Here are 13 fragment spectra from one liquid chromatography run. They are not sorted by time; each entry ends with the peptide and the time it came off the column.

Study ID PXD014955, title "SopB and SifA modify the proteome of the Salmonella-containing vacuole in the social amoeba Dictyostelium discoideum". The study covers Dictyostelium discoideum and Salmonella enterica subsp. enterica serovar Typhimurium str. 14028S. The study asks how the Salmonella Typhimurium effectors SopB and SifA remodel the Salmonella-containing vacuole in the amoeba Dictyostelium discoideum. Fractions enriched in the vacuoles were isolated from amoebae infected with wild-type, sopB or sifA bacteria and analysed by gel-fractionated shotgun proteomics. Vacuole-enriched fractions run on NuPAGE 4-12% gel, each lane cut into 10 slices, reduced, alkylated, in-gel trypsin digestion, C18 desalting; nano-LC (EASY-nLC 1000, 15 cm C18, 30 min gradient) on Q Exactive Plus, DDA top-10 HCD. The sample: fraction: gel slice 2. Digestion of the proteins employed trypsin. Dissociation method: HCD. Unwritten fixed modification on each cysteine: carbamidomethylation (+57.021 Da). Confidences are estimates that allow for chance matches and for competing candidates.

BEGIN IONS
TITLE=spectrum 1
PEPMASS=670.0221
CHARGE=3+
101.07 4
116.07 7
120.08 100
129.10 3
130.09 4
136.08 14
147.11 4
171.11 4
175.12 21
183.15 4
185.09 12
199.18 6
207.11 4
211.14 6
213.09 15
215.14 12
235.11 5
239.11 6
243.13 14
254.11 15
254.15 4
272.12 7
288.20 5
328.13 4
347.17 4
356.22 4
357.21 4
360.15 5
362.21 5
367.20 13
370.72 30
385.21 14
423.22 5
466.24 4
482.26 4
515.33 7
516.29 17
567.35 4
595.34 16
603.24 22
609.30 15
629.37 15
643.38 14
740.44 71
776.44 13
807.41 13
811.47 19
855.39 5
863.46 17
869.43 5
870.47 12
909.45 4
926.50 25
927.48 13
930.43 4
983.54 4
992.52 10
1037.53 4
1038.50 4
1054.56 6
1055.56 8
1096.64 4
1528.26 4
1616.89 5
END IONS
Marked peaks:
- y1, 175.12
- y2, 288.20
- y4, 515.33
- y5, 643.38
- y6, 740.44
- y6++, 370.72
- y7, 811.47
- y8, 926.50
- y9, 1054.56
- b2, 185.09
- b3, 272.12
- b4, 385.21
- b5, 482.26
- b6, 595.34
- b8, 807.41
- y6-NH3++, 362.21
- y9-NH3, 1037.53
- b3-H2O, 254.11
- b4-H2O, 367.20
- a4, 357.21
- a6, 567.35
- internal-LP-CO, 183.15
- internal-LP, 211.14
- internal-PD, 213.09
- internal-PDF, 360.15
- internal-PIPD, 423.22
- internal-PDFQD, 603.24
- Q immonium, 101.07
- F immonium, 120.08
- y9 isotope, 1055.56
Assignment: SPSLPIPDFQDAPQNLLR
Confidence: almost certain
Lower-ranked matches: none in contention
RT (min): 21.1

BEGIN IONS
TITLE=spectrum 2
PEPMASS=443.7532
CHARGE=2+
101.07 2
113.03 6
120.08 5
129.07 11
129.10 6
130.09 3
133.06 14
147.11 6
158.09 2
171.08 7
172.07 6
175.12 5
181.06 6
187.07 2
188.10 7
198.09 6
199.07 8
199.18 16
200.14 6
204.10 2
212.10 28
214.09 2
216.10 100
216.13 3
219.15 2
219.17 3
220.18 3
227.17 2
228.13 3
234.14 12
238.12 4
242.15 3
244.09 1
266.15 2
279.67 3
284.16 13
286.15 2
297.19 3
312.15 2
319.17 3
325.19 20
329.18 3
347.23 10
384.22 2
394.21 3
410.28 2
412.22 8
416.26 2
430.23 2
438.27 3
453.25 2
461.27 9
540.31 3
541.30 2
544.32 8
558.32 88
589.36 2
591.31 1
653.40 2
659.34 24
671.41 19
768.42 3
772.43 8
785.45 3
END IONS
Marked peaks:
- y1, 147.11
- y2, 234.14
- y3, 347.23
- y4, 461.27
- y5, 558.32
- y5++, 279.67
- y6, 671.41
- y7, 785.45
- b2, 216.10
- b3, 329.18
- y1-H2O, 129.10
- y1-NH3, 130.09
- y2-H2O, 216.13
- y5-H2O, 540.31
- y5-NH3, 541.30
- y6-H2O, 653.40
- y7-NH3, 768.42
- y7-H2O++, 384.22
- b2-H2O, 198.09
- b2-NH3, 199.07
- b3-NH3, 312.15
- a2, 188.10
- internal-NI-CO, 200.14
- internal-PN, 212.10
- internal-NI, 228.13
- internal-NIP, 325.19
- internal-PNIS, 412.22
- internal-IPNI, 438.27
Assignment: TNIPNISK
Confidence: almost certain
Lower-ranked matches: none in contention
RT (min): 7.7

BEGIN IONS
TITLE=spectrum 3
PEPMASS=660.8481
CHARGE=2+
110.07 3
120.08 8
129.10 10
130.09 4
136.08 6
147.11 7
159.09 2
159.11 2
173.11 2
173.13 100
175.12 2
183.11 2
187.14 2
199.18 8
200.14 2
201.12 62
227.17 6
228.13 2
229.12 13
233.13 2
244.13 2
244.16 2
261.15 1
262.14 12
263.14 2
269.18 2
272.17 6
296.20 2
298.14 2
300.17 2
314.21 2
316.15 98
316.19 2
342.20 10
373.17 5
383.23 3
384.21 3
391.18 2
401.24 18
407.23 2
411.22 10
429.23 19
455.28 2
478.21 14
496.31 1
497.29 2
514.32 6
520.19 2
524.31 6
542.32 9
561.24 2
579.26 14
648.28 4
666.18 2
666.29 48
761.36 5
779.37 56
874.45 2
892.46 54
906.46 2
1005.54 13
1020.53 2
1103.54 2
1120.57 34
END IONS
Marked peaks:
- y1, 147.11
- y2, 262.14
- y3, 391.18
- y4, 478.21
- y5, 579.26
- y6, 666.29
- y7, 779.37
- y8, 892.46
- y9, 1005.54
- y10, 1120.57
- b2, 201.12
- b3, 316.15
- b4, 429.23
- b5, 542.32
- y1-H2O, 129.10
- y1-NH3, 130.09
- y2-H2O, 244.13
- y3-H2O, 373.17
- y6-H2O, 648.28
- y7-H2O, 761.36
- y8-H2O, 874.45
- y10-NH3, 1103.54
- b2-H2O, 183.11
- b3-H2O, 298.14
- b4-H2O, 411.22
- b5-H2O, 524.31
- a2, 173.13
- a4, 401.24
- a5, 514.32
- internal-IL-CO, 199.18
- internal-IL, 227.17
- internal-LD, 229.12
- internal-LLS-H2O, 296.20
- internal-LLS, 314.21
- internal-LDI, 342.20
- internal-LDIL, 455.28
Assignment: SLDILLSTSEDK
Confidence: almost certain
Lower-ranked matches: none in contention
RT (min): 15.4

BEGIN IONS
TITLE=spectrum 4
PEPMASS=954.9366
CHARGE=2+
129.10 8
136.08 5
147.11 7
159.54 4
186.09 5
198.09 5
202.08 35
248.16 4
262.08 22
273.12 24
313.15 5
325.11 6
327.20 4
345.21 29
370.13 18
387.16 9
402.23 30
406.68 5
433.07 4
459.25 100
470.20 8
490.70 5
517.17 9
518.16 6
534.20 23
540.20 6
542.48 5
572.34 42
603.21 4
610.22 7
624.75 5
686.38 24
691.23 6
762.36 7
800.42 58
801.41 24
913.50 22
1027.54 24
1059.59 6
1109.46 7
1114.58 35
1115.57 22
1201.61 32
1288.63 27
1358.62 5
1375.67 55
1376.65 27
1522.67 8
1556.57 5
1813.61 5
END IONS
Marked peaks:
- y1, 147.11
- y2, 248.16
- y3, 345.21
- y4, 402.23
- y5, 459.25
- y6, 572.34
- y7, 686.38
- y8, 800.42
- y9, 913.50
- y10, 1027.54
- y11, 1114.58
- y12, 1201.61
- y13, 1288.63
- y14, 1375.67
- b2, 202.08
- b3, 273.12
- b4, 387.16
- b5, 534.20
- y1-H2O, 129.10
- y3-H2O, 327.20
- b4-NH3, 370.13
- b5-CH4SO, 470.20
- b5-NH3, 517.17
- b6-H2O, 603.21
- b7-NH3, 691.23
- internal-NA, 186.09
- internal-NM(ox), 262.08
- internal-GGPT, 313.15
Assignment: SNANM(ox)SSSSNLNNLGGPTK
Confidence: almost certain
Lower-ranked matches: none in contention
RT (min): 7.5

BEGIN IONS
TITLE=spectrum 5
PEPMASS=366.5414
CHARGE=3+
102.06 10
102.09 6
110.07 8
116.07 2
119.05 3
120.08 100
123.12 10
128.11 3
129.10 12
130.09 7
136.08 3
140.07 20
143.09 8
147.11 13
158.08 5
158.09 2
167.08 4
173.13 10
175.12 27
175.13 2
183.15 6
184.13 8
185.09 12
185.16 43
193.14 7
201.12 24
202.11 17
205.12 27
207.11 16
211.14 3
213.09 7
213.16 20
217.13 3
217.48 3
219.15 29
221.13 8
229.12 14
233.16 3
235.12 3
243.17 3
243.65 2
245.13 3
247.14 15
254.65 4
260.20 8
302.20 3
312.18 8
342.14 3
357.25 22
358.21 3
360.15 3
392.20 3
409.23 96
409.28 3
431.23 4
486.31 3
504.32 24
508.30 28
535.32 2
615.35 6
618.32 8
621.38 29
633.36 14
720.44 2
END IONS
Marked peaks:
- y1, 175.12
- y2, 312.18
- y3, 409.23
- y3++, 205.12
- y4, 508.30
- y4++, 254.65
- y5, 621.38
- y6, 720.44
- y1-NH3, 158.09
- y3-NH3, 392.20
- b2-H2O, 213.09
- b3-H2O, 360.15
- a1, 102.06
- internal-VI-CO, 185.16
- internal-VI, 213.16
- internal-FV-CO, 219.15
- internal-PH, 235.12
- internal-FV, 247.14
- H immonium, 110.07
- F immonium, 120.08
Assignment: ETFVIVPHR
Confidence: almost certain
Lower-ranked matches: none in contention
RT (min): 11.0

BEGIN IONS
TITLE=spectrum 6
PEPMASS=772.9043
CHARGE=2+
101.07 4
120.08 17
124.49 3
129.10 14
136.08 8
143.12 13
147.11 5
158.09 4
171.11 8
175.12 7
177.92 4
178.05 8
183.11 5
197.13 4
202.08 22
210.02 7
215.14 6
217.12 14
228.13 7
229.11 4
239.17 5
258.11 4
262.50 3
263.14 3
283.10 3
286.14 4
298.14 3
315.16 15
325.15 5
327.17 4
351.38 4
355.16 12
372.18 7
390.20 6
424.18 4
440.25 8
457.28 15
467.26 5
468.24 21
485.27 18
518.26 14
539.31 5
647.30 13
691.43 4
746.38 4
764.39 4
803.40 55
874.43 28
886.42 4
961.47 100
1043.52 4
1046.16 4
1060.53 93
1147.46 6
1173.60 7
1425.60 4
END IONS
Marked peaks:
- y1, 175.12
- y3, 390.20
- y4, 518.26
- y5, 647.30
- y6, 746.38
- y7, 803.40
- y8, 874.43
- y9, 961.47
- y10, 1060.53
- y11, 1173.60
- b2, 171.11
- b4, 372.18
- b5, 485.27
- y1-NH3, 158.09
- y10-NH3, 1043.52
- b4-NH3, 355.16
- b5-H2O, 467.26
- b5-NH3, 468.24
- a2, 143.12
- a5, 457.28
- p-NH3++, 764.39
- internal-SN, 202.08
- internal-NI, 228.13
- internal-VE, 229.11
- internal-EQ, 258.11
- internal-GVE, 286.14
- internal-LSN, 315.16
- Q immonium, 101.07
Assignment: GLSNIVSAGVEQTNR
Confidence: almost certain
Lower-ranked matches: none in contention
RT (min): 12.9

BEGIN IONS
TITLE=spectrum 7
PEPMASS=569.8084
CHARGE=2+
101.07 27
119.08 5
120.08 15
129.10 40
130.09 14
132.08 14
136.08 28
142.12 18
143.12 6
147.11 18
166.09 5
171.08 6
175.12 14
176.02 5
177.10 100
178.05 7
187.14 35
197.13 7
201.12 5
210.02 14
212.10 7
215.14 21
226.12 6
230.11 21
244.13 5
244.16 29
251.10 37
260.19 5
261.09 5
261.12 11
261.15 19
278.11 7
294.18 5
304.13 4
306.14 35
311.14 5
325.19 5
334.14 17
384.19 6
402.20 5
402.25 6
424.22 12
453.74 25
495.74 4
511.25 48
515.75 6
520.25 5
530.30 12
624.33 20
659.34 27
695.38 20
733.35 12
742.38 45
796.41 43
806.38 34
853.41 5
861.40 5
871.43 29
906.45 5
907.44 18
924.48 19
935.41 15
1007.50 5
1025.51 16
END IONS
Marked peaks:
- y1, 147.11
- y2, 261.15
- y3, 424.22
- y4, 511.25
- y5, 624.33
- y6, 695.38
- y7, 796.41
- y8, 924.48
- y9, 1025.51
- b2, 215.14
- y1-H2O, 129.10
- y1-NH3, 130.09
- y2-NH3, 244.13
- y8-NH3, 907.44
- y8-H2O++, 453.74
- y9-H2O, 1007.50
- b2-H2O, 197.13
- b3-H2O, 325.19
- a2, 187.14
- internal-TQTA, 402.20
- Q immonium, 101.07
- Y immonium, 136.08
Assignment: ITQTAISYNK
Confidence: almost certain
Lower-ranked matches: none in contention
RT (min): 7.2

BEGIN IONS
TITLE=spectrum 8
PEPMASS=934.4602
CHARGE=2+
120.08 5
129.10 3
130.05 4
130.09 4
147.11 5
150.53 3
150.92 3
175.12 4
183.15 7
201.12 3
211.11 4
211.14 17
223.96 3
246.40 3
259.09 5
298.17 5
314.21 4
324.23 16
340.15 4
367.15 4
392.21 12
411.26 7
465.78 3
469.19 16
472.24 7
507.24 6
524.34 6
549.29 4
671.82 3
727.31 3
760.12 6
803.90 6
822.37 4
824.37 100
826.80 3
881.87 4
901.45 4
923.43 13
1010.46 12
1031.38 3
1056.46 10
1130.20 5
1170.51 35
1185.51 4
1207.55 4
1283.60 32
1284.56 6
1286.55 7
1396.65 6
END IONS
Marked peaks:
- y1, 147.11
- y4, 392.21
- y5, 507.24
- y7, 727.31
- y8, 824.37
- y9, 923.43
- y10, 1010.46
- y11, 1170.51
- y12, 1283.60
- y15++, 803.90
- b5, 472.24
- y1-H2O, 129.10
- y1-NH3, 130.09
- internal-PL-CO, 183.15
- internal-PL, 211.14
- internal-SPL, 298.17
- internal-PLL, 324.23
- internal-SPLL, 411.26
Assignment: SSSPLLLCSVPGYDASSK
Confidence: almost certain
Lower-ranked matches: none in contention
RT (min): 16.4

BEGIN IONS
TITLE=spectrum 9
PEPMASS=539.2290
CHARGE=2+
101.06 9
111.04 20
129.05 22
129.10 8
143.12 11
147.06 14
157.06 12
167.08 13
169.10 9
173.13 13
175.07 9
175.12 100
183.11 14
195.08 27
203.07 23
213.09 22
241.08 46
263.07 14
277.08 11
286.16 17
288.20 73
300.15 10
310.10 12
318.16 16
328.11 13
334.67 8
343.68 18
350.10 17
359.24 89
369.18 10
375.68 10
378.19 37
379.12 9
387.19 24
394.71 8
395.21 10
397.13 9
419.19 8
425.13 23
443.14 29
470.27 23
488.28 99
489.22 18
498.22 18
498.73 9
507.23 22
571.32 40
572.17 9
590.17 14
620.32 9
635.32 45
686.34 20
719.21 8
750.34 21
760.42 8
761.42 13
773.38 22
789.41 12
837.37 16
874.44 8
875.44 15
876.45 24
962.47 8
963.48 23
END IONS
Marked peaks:
- y1, 175.12
- y2, 288.20
- y3, 359.24
- y4, 488.28
- y5, 635.32
- y5++, 318.16
- y6, 750.34
- y6++, 375.68
- y7, 837.37
- y7++, 419.19
- b2, 241.08
- b3, 328.11
- b4, 443.14
- b5, 590.17
- b6, 719.21
- y4-H2O, 470.27
- y5-CH4SO, 571.32
- y5-CH4SO++, 286.16
- y6-CH4SO, 686.34
- y6-CH4SO++, 343.68
- y7-CH4SO, 773.38
- y7-CH4SO++, 387.19
- b3-H2O, 310.10
- b4-H2O, 425.13
- b5-H2O, 572.17
- a2, 213.09
- p-CH4SO++, 507.23
- internal-SD-CO, 175.07
- internal-SD, 203.07
- internal-DM(ox), 263.07
- internal-M(ox)E, 277.08
- internal-SDM(ox), 350.10
Assignment: (pyro)-QESDM(ox)EALR
Confidence: almost certain
Lower-ranked matches: none in contention
RT (min): 7.9

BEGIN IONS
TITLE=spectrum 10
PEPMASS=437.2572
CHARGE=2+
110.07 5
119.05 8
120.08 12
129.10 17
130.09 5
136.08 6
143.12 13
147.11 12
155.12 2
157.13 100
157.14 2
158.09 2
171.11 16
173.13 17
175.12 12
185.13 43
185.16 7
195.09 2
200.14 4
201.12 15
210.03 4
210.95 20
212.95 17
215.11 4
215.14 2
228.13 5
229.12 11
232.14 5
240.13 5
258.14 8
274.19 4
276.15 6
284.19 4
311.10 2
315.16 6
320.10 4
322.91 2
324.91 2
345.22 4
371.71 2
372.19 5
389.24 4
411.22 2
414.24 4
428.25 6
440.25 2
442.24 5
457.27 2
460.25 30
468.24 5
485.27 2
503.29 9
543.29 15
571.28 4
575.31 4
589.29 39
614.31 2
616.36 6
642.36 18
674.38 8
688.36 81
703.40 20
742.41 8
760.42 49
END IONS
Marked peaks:
- y1, 147.11
- y2, 276.15
- y3, 389.24
- y4, 503.29
- y5, 616.36
- y6, 703.40
- y7, 760.42
- b2, 171.11
- b3, 258.14
- b5, 485.27
- y1-H2O, 129.10
- y1-NH3, 130.09
- y7-H2O, 742.41
- y7-H2O++, 371.71
- b3-H2O, 240.13
- b5-NH3, 468.24
- a2, 143.12
- a5, 457.27
- p-H2O++, 428.25
- internal-SLN, 315.16
- internal-GSLN, 372.19
Assignment: LGSLNIEK
Confidence: almost certain
Lower-ranked matches: none in contention
RT (min): 9.4

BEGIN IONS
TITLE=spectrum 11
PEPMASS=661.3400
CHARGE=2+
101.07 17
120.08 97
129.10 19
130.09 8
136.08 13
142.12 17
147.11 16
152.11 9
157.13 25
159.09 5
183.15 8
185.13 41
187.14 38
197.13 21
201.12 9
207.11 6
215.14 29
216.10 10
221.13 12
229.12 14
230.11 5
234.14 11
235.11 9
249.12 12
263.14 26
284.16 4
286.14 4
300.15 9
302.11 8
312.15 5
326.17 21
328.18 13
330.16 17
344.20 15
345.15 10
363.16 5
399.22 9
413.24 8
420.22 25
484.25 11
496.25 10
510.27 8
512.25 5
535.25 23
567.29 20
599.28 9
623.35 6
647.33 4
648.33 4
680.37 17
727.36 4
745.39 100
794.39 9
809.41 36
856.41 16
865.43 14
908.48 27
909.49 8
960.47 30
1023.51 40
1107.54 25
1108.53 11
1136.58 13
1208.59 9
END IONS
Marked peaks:
- y1, 147.11
- y2, 234.14
- y3, 420.22
- y4, 535.25
- y5, 648.33
- y6, 745.39
- y8, 960.47
- y9, 1107.54
- y10, 1208.59
- b2, 215.14
- y1-H2O, 129.10
- y1-NH3, 130.09
- y7-NH3, 856.41
- b2-H2O, 197.13
- b3-H2O, 344.20
- a2, 187.14
- internal-ID-CO, 201.12
- internal-FS-CO, 207.11
- internal-SQ, 216.10
- internal-TF-CO, 221.13
- internal-ID, 229.12
- internal-FS, 235.11
- internal-TF, 249.12
- internal-DW, 302.11
- internal-PID, 326.17
- internal-FSQ-H2O, 345.15
- internal-FSQ, 363.16
- internal-PIDW, 512.25
- Q immonium, 101.07
- F immonium, 120.08
- W immonium, 159.09
Assignment: LTFSQPIDWSK
Confidence: almost certain
Lower-ranked matches: none in contention
RT (min): 16.4

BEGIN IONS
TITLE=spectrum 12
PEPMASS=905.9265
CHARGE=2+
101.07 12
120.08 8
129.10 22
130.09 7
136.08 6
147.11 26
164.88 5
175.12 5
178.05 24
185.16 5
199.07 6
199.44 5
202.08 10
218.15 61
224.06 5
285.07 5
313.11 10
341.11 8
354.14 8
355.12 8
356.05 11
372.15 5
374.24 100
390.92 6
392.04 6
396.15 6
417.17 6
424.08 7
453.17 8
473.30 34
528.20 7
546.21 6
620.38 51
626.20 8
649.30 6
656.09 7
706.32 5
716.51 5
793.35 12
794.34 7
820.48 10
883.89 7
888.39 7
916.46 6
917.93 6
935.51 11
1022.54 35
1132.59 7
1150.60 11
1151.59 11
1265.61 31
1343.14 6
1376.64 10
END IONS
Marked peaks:
- y1, 147.11
- y2, 218.15
- y4, 374.24
- y5, 473.30
- y6, 620.38
- y8, 820.48
- y9, 935.51
- y10, 1022.54
- y11, 1150.60
- y12, 1265.61
- b5, 546.21
- y1-H2O, 129.10
- y1-NH3, 130.09
- y11-H2O, 1132.59
- y13-NH3, 1376.64
- b2-H2O, 199.07
- b5-H2O, 528.20
- internal-SN, 202.08
- internal-QDQ, 372.15
- internal-SSNQ, 417.17
- Q immonium, 101.07
- F immonium, 120.08
- y11 isotope, 1151.59
Assignment: ESSNQDQSDTVFVGVAK
Confidence: almost certain
Lower-ranked matches: none in contention
RT (min): 11.8

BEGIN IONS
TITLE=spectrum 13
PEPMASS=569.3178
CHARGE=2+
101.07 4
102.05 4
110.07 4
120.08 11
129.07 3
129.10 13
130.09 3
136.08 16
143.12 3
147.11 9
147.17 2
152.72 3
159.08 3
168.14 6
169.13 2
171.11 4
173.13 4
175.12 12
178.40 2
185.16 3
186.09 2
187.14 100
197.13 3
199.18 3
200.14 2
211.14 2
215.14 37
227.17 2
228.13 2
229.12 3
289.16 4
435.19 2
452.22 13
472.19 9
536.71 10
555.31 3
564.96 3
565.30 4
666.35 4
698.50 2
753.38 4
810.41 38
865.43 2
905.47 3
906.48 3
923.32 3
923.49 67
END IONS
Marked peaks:
- y1, 175.12
- y3, 289.16
- y4, 452.22
- y5, 565.30
- y6, 666.35
- y7, 753.38
- y8, 810.41
- y9, 923.49
- b2, 215.14
- b9, 906.48
- y4-NH3, 435.19
- y9-H2O, 905.47
- b2-H2O, 197.13
- b6-H2O, 555.31
- a2, 187.14
- internal-LG-CO, 143.12
- internal-LG, 171.11
- internal-IL-CO, 199.18
- internal-IL, 227.17
- Y immonium, 136.08
Assignment: TILGSTIYGGR
Confidence: almost certain
Lower-ranked matches: none in contention
RT (min): 12.5